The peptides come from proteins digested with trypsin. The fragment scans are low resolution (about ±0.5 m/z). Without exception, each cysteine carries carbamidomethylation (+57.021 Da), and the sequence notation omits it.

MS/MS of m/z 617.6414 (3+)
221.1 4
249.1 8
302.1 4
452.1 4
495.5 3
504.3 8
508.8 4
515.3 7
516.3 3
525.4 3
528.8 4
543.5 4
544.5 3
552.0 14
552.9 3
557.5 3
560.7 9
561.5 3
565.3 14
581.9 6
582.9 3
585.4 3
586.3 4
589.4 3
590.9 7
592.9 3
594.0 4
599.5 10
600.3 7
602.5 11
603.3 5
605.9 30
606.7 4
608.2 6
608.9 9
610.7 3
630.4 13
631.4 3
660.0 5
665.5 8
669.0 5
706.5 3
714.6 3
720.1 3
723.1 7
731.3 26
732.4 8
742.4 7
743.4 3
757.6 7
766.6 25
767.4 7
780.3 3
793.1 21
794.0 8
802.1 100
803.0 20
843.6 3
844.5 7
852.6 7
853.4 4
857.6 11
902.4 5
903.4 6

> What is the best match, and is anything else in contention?
#1 FTASDNKENLTDTPVAK, high, 99%

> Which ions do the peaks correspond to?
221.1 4 a2
249.1 8 b2
302.1 4 b3-H2O
452.1 4 unassigned
495.5 3 unassigned
504.3 8 unassigned
508.8 4 unassigned
515.3 7 y5
516.3 3 y5+i
525.4 3 unassigned
528.8 4 unassigned
543.5 4 unassigned
544.5 3 unassigned
552.0 14 b10-H2O²⁺
552.9 3 unassigned
557.5 3 unassigned
560.7 9 b10²⁺
561.5 3 unassigned
565.3 14 unassigned
581.9 6 unassigned
582.9 3 unassigned
585.4 3 unassigned
586.3 4 unassigned
589.4 3 unassigned
590.9 7 unassigned
592.9 3 unassigned
594.0 4 unassigned
599.5 10 y11-H2O²⁺
600.3 7 unassigned
602.5 11 b11-H2O²⁺
603.3 5 unassigned
605.9 30 unassigned
606.7 4 unassigned
608.2 6 unassigned
608.9 9 unassigned
610.7 3 unassigned
630.4 13 y6
631.4 3 y6+i
660.0 5 unassigned
665.5 8 y12²⁺
669.0 5 unassigned
706.5 3 unassigned
714.6 3 unassigned
720.1 3 unassigned
723.1 7 unassigned
731.3 26 y7
732.4 8 y7+i
742.4 7 unassigned
743.4 3 unassigned
757.6 7 unassigned
766.6 25 y14²⁺
767.4 7 unassigned
780.3 3 unassigned
793.1 21 y15-H2O²⁺
794.0 8 unassigned
802.1 100 y15²⁺
803.0 20 unassigned
843.6 3 unassigned
844.5 7 y8
852.6 7 unassigned
853.4 4 unassigned
857.6 11 unassigned
902.4 5 unassigned
903.4 6 unassigned